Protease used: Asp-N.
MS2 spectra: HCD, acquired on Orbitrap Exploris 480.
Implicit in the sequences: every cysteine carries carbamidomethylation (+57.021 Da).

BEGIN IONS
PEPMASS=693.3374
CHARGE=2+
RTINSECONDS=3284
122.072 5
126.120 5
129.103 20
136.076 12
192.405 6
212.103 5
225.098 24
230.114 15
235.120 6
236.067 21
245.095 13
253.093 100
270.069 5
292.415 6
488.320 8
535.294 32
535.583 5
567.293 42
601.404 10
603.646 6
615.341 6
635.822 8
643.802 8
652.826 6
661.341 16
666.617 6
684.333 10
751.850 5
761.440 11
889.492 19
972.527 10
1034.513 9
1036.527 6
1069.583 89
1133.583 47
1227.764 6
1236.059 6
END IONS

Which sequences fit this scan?
DHPM(ox)QCILTRV
How sure: very strong

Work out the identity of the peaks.
225.098 (a2) | 235.120 (HP internal) | 245.095 (PM(ox) internal) | 253.093 (b2) | 488.320 (y4) | 535.294 (y9-CH4SO++) | 567.293 (y9++) | 601.404 (y5) | 635.822 (y10++) | 661.341 (precursor-CH4SO++) | 684.333 (precursor-H2O++) | 761.440 (y6) | 889.492 (y7) | 972.527 (y8-CH4SO) | 1036.527 (y8) | 1069.583 (y9-CH4SO) | 1133.583 (y9)

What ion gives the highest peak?
m/z 253.093 is assigned as b2, that is, the first 2 residues (DH), charge 1+.

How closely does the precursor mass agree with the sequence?
Using the theoretical m/z of 693.3368, one obtains an error of +0.8 ppm.